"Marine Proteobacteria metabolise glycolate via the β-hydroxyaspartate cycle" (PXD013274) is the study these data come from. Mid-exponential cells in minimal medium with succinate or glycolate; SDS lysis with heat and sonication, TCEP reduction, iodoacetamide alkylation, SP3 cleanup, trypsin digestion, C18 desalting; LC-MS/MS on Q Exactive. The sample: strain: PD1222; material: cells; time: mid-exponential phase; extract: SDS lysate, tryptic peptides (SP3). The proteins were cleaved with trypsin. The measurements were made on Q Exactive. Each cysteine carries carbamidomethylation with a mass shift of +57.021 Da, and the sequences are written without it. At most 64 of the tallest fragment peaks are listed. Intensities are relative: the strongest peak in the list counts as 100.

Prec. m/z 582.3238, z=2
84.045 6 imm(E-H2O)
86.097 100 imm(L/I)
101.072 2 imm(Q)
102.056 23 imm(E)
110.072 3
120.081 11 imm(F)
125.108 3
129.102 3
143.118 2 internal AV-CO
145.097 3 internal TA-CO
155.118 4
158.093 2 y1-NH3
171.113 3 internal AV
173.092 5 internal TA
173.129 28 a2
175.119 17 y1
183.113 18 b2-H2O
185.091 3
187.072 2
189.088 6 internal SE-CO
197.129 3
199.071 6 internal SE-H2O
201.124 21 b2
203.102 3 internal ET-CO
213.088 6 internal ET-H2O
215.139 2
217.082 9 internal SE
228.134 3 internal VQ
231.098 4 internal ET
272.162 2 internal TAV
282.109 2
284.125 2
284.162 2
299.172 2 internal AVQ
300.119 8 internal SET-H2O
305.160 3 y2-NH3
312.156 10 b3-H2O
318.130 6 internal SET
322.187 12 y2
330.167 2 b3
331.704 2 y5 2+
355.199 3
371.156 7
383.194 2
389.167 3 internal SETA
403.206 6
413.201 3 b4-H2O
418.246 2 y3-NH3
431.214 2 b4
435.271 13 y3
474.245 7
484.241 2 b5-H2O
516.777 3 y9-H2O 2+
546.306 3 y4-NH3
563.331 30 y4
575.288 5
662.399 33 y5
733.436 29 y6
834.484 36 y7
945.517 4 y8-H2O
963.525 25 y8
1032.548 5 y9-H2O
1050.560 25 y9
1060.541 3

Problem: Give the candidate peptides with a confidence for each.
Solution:
- LSETAVQIFR - high

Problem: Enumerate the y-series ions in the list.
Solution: y1, y2, y3, y4, y5, y6, y7, y8 and y9.

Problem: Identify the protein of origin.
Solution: D-3-phosphoglycerate dehydrogenase (Pden_0814, A1B082), residues 10 to 19.